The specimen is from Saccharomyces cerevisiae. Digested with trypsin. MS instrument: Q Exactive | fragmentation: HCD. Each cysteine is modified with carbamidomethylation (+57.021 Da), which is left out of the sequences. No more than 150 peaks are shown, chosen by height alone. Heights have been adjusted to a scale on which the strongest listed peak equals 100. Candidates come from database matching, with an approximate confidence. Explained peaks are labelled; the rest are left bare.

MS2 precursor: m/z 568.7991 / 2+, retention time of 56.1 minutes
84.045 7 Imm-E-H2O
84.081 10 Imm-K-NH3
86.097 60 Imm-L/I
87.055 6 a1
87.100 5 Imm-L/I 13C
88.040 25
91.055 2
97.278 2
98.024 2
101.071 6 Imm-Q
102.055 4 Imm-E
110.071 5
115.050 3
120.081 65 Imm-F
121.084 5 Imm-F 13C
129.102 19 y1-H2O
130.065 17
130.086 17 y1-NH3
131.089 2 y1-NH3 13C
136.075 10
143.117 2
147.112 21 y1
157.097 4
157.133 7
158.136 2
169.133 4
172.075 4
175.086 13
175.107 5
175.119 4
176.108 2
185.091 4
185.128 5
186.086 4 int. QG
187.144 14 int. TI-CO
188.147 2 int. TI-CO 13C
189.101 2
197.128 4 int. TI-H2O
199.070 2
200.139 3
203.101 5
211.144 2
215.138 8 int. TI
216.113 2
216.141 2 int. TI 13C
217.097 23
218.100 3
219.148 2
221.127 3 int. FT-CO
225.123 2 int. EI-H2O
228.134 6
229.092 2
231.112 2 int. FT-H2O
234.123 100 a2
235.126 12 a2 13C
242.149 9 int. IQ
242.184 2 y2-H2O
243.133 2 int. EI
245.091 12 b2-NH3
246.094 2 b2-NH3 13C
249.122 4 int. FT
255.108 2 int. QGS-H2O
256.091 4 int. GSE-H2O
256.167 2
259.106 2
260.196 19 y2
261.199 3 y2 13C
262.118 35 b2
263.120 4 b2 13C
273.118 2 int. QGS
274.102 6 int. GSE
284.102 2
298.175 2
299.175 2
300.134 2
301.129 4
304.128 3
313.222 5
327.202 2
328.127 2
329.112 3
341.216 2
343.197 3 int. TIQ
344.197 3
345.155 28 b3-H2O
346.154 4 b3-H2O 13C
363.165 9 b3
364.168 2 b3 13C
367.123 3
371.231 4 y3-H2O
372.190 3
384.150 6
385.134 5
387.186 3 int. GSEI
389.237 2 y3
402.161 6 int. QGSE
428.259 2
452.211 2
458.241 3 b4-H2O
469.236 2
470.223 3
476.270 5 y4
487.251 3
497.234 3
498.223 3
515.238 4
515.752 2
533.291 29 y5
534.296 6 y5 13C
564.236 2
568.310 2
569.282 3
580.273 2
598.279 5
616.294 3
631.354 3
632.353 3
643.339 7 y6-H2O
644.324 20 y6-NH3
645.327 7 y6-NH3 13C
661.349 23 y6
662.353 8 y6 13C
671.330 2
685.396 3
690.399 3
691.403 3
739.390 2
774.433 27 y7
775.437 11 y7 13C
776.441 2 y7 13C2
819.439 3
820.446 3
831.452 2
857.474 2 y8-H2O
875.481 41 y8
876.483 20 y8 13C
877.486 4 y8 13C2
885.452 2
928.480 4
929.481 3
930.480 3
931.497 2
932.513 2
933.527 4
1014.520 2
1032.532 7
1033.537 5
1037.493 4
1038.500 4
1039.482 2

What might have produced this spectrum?
NFTIQGSEIK
Posterior probability: 99%

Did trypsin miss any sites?
None.